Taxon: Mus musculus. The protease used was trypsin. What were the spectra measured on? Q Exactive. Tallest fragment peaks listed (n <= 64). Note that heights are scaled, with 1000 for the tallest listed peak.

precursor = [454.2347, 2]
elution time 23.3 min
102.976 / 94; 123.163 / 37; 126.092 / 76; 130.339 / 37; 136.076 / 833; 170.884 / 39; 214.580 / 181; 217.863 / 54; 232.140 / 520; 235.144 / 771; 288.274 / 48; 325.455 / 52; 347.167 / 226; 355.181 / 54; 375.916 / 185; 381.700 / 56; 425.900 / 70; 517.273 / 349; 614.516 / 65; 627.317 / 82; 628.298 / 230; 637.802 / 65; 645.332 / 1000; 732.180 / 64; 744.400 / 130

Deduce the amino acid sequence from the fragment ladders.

At charge 2+, a precursor m/z of 454.2347 gives a neutral mass of 906.455 Da.

y series, read from the C-terminus, starting from water plus a proton (19.018):
y2 232.140: +213.122 = tentatively G + R, or N + V, order unknown
y3 347.167: +115.027 = D
y 517.273: +170.106 = tentatively A + V, or G + L/I, order unknown
y 645.332: +128.059 = Q
y 744.400: +99.068 = V
Between the last y ion and the whole peptide (MH+): 163.06 = Y

What the steps support is YVQ[170.106]D[213.122]; they leave the rest open.

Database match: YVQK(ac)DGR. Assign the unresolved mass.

Gap 170.106 -> K(ac) (170.106)
Gap 213.122 -> GR (213.123)
The peptide's calculated mass is 906.456 Da.

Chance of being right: 99%
Fragment ions: [(645.33, "y5"), (136.08, "immonium Y"), (235.14, "a2"), (232.14, "y2"), (517.27, "y4"), (347.17, "y3"), (744.40, "y6"), (627.32, "y5-H2O"), (126.09, "immonium K(ac)-NH3")]